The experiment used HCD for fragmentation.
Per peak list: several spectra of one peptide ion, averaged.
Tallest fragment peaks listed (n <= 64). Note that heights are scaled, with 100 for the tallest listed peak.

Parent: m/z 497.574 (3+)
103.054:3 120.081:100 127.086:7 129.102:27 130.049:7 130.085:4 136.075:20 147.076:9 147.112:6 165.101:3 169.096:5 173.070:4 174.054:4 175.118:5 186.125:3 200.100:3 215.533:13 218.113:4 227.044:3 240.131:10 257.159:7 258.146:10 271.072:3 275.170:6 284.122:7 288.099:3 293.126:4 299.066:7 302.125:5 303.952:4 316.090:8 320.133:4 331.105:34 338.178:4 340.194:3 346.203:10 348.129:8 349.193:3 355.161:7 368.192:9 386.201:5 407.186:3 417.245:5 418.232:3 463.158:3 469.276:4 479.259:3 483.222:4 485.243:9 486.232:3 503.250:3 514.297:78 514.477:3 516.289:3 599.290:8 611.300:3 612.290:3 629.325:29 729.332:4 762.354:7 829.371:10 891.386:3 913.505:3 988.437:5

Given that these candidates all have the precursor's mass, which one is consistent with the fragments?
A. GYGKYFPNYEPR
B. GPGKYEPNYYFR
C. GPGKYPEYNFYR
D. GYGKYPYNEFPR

Option C: GPGKYPEYNFYR. Number of matched b and y ions: 2 for A, 7 for B, 10 for C and 2 for D.

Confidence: 0.99
Assigned peaks: 120.081: Imm-F, 127.086: a2, 136.075: Imm-Y, 175.118: y1, 338.178: y2, 340.194: b4, 485.243: y3, 486.232: b5-NH3, 503.250: b5, 599.290: y4, 729.332: b7, 762.354: y5, 891.386: y6, 988.437: y7